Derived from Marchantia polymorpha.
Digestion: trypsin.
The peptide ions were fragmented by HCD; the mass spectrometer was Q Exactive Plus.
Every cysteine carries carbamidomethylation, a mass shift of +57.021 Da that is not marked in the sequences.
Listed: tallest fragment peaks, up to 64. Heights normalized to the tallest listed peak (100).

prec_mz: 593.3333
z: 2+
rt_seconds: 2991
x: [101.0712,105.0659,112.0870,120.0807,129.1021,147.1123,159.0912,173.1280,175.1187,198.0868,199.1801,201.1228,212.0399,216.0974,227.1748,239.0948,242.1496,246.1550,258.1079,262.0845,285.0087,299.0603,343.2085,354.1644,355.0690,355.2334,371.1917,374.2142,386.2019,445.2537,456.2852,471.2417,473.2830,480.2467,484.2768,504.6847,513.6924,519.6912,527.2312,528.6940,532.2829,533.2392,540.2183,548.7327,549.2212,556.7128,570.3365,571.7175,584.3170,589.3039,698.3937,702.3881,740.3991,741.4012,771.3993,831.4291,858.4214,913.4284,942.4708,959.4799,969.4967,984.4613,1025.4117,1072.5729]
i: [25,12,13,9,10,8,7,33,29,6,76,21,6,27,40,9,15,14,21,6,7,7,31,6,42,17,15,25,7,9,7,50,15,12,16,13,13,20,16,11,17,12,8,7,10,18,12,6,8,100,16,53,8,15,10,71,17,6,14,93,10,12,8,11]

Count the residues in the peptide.
It has 11 residues.

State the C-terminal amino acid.
Arginine, symbol R.

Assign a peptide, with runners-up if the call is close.
ILQELGSAAQR
Reliability: 99%

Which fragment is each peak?
101.0712: imm Q
112.0870: imm R-NH3
175.1187: y1
198.0868: GSA-H2O internal
199.1801: a2
216.0974: GSA internal
227.1748: b2
242.1496: LQ internal
258.1079: QE internal
355.2334: b3
371.1917: LQE internal
374.2142: y3
445.2537: y4
471.2417: y9-H2O(2+)
480.2467: y9(2+)
484.2768: b4
532.2829: y5
589.3039: y6
702.3881: y7
831.4291: y8
942.4708: y9-NH3
959.4799: y9
1072.5729: y10

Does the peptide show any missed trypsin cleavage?
None.

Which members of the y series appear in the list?
y1, y3, y4, y5, y6, y7, y8, y9 and y10.

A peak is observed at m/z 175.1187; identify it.
That's y1 at m/z 175.1187, in other words the last residue (R), charge 1+.